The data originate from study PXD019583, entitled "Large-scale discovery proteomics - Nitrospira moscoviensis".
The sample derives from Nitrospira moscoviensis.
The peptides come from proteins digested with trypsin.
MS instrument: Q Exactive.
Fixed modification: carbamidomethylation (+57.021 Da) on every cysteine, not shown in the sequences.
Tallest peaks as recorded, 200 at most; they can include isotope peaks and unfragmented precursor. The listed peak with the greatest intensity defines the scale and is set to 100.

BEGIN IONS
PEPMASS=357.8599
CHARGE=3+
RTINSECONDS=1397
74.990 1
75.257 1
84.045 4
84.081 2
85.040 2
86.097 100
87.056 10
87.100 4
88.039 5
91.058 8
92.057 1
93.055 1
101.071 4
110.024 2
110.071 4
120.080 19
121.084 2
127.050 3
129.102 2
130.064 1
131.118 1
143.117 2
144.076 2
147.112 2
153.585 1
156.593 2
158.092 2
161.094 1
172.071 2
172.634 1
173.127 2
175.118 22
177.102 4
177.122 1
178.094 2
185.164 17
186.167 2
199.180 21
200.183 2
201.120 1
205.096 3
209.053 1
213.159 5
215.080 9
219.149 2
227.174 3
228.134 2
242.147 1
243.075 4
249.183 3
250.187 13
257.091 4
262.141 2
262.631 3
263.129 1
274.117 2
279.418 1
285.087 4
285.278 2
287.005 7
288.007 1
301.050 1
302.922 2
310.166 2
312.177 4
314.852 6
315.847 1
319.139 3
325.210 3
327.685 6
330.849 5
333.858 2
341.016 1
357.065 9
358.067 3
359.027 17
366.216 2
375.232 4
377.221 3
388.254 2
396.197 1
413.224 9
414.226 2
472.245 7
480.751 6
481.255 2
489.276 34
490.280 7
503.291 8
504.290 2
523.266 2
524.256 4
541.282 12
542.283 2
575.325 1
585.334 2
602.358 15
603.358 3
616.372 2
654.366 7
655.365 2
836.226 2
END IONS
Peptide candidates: {"NGFVIQTHR": "99%"}
PTMs: none | Chemical formula: C47H74N16O13 | Precursor mass error: -4.0 ppm | Explained intensity: 49% | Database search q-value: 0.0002 | Order taken from the database: N1-G2
Peak labels:
immonium Q-NH3: 84.045
immonium L/I: 86.097
a1: 87.056
immonium L/I isotope: 87.100
immonium Q: 101.071
immonium H: 110.071
immonium F: 120.080
immonium F isotope: 121.084
a2: 144.076
y2^2+: 156.593
y1-NH3: 158.092
b2: 172.071
y1: 175.118
internal-GF-CO: 177.102
internal-VI-CO: 185.164
internal-VI-CO isotope: 186.167
internal-GF: 205.096
internal-VI: 213.159
internal-IQ: 242.147
y4-H2O^2+: 262.141
y4-NH3^2+: 262.631
y2: 312.177
b3: 319.139
y5^2+: 327.685
y6^2+: 377.221
y3-NH3: 396.197
y3: 413.224
y3 isotope: 414.226
y4-H2O: 523.266
y4-NH3: 524.256
y4: 541.282
y4 isotope: 542.283
y5: 654.366
y5 isotope: 655.365